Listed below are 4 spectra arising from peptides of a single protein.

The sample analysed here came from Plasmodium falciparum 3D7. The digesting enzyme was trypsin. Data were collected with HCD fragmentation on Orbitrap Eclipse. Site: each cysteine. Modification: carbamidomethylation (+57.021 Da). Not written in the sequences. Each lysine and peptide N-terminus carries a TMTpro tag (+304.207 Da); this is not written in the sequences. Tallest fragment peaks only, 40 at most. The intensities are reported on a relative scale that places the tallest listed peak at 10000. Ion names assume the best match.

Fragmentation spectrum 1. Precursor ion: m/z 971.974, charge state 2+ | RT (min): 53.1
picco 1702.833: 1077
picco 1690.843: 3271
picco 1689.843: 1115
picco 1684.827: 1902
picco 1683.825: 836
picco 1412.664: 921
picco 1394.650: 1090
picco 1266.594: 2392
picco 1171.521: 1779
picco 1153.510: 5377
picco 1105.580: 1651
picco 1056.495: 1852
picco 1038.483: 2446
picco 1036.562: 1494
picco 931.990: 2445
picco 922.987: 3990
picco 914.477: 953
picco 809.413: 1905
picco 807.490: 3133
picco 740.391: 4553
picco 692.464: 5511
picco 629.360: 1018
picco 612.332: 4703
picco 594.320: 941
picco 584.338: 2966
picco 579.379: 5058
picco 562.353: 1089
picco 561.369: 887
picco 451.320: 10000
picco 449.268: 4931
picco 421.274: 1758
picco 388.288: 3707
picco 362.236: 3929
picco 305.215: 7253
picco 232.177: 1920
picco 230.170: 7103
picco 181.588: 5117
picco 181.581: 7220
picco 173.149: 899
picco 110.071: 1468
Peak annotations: whole tag (305.215) | b1 (362.236) | a2 (421.274) | b2 (449.268) | y1 (451.320) | y2-18 (561.369) | y2-17 (562.353) | y2 (579.379) | a3 (584.338) | b3-18 (594.320) | b3 (612.332) | y3 (692.464) | b4 (740.391) | y4 (807.490) | b5-98 (809.413) | precursor-98^2 (922.987) | y6 (1036.562) | b7-98 (1038.483) | y7-98 (1105.580) | b8-98 (1153.510) | b9-98 (1266.594) | b10-98 (1394.650)
Assignment: GSYQS[Phospho]NDDIQK (almost certain, 99%)

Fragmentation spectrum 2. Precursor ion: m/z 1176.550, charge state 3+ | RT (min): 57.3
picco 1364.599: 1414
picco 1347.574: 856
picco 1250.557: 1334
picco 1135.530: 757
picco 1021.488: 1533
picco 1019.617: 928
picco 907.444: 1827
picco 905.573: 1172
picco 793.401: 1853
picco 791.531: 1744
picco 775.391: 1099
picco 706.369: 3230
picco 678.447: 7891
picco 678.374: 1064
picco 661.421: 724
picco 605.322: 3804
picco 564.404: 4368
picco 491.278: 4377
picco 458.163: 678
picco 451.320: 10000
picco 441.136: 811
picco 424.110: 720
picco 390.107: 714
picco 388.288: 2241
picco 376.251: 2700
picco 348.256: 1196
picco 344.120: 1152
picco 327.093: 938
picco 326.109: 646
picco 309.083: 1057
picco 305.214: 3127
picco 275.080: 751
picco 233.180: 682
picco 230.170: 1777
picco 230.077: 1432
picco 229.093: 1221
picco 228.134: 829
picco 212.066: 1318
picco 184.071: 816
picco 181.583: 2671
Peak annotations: internal-NI (228.134) | internal-NN (229.093) | internal-DN (230.077) | internal-NC (275.080) | whole tag (305.214) | internal-NND (344.120) | a1 (348.256) | b1 (376.251) | internal-NCD (390.107) | y1 (451.320) | internal-NNND (458.163) | b2 (491.278) | y2 (564.404) | b3 (605.322) | y3-17 (661.421) | a4 (678.374) | y3 (678.447) | b4 (706.369) | b5-18 (775.391) | y4 (791.531) | b5 (793.401) | y5 (905.573) | b6 (907.444) | y6 (1019.617) | b7 (1021.488) | b8 (1135.530) | b9 (1250.557) | b10-17 (1347.574) | b10 (1364.599)
Assignment: ADNTSNNNDNINANCDNNNDNNINLK (almost certain, 99%)

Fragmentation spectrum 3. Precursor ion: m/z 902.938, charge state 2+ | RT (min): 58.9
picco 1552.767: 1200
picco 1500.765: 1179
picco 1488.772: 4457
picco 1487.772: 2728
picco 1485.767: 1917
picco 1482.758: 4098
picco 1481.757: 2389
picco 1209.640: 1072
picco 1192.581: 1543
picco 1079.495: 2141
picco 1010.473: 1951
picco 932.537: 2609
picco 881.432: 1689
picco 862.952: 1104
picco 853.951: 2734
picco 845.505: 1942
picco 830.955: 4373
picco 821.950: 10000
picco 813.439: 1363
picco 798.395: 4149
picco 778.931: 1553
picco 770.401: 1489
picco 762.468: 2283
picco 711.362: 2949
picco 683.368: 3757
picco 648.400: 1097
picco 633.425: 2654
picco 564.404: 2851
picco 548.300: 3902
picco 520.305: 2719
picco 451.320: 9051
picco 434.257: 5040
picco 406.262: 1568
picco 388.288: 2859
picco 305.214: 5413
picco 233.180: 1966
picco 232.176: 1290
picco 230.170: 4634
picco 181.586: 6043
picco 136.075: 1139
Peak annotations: imm. Y (136.075) | whole tag (305.214) | a1 (406.262) | b1 (434.257) | y1 (451.320) | a2 (520.305) | b2 (548.300) | y2 (564.404) | y3-98 (633.425) | a3 (683.368) | b3 (711.362) | y4-98 (762.468) | a4 (770.401) | b4 (798.395) | precursor-98^2 (853.951) | b5-64 (881.432) | b6-64 (1010.473)
Assignment: ENYSM[Oxidation]ES[Phospho]LK (almost certain, 99%)

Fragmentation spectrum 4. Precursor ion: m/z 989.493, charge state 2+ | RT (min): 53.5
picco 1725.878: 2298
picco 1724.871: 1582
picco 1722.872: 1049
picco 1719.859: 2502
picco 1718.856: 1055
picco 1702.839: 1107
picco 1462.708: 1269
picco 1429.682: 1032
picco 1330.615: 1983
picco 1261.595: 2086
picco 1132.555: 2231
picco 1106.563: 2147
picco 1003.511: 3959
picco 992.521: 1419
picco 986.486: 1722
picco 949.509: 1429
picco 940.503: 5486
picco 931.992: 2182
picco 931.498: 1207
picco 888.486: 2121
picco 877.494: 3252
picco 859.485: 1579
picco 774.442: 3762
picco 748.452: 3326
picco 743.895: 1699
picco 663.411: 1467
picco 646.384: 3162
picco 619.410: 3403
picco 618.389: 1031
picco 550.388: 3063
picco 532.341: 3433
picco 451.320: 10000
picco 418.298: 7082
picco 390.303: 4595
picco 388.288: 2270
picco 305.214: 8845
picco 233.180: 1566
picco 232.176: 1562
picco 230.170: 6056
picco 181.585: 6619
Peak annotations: whole tag (305.214) | a1 (390.303) | b1 (418.298) | y1 (451.320) | b2 (532.341) | y2 (550.388) | a3 (618.389) | y3-98 (619.410) | b3 (646.384) | y4-98 (748.452) | b4 (774.442) | y5-98 (877.494) | b5 (888.486) | precursor-98^2 (940.503) | b6-17 (986.486) | y6-98 (992.521) | b6 (1003.511) | y7-98 (1106.563) | b7 (1132.555) | b8 (1261.595) | b9-98 (1330.615) | b10-98 (1429.682) | y10-98 (1462.708)
Assignment: LNNQNDEES[Phospho]VK (almost certain, 99%)

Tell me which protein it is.
Basal complex transmembrane protein 2 (PF3D7_0704100, C0H4K4).